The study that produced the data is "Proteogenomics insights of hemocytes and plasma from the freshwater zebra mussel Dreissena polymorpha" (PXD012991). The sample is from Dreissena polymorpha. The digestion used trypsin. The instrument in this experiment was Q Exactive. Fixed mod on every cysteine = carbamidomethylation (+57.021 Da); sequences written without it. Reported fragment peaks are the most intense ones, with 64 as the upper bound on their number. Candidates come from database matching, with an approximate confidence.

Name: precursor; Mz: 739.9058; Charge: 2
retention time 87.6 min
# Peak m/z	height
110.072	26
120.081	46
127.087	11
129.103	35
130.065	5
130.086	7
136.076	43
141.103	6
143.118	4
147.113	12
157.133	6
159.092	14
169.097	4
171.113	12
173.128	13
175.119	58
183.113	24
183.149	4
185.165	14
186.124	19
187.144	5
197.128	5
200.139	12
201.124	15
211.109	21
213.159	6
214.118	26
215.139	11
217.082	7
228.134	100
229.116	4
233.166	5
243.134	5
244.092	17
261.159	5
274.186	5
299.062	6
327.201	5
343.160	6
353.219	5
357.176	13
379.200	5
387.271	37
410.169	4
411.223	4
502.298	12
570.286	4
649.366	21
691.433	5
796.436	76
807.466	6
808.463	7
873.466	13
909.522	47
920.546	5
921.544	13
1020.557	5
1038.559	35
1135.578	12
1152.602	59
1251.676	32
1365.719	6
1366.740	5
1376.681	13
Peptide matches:
1) INVNEIFFDLVR, high, 99%
Elemental formula: C69H107N17O19 | Mass error: +2.8 ppm | Share of listed intensity explained: 69% | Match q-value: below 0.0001 | Species: Dreissena polymorpha | Order taken from the database: none
Annotated peaks:
- 120.081: imm F
- 175.119: y1+
- 185.165: int(LV-CO)
- 186.124: int(NV-CO)
- 200.139: a2+
- 201.124: int(DL-CO)
- 211.109: b2-NH3+
- 213.159: int(LV)
- 214.118: int(NV)
- 215.139: int(EI-CO)
- 228.134: b2+
- 229.116: int(DL)
- 233.166: int(IF-CO)
- 243.134: int(EI)
- 244.092: int(NE)
- 261.159: int(IF)
- 274.186: y2+
- 327.201: b3+
- 343.160: int(VNE)
- 357.176: int(NEI)
- 387.271: y3+
- 410.169: int(FFD)
- 502.298: y4+
- 570.286: b5+
- 649.366: y5+
- 796.436: y6+
- 909.522: y7+
- 1020.557: y8-H2O+
- 1038.559: y8+
- 1135.578: y9-NH3+
- 1152.602: y9+
- 1251.676: y10+
- 1365.719: y11+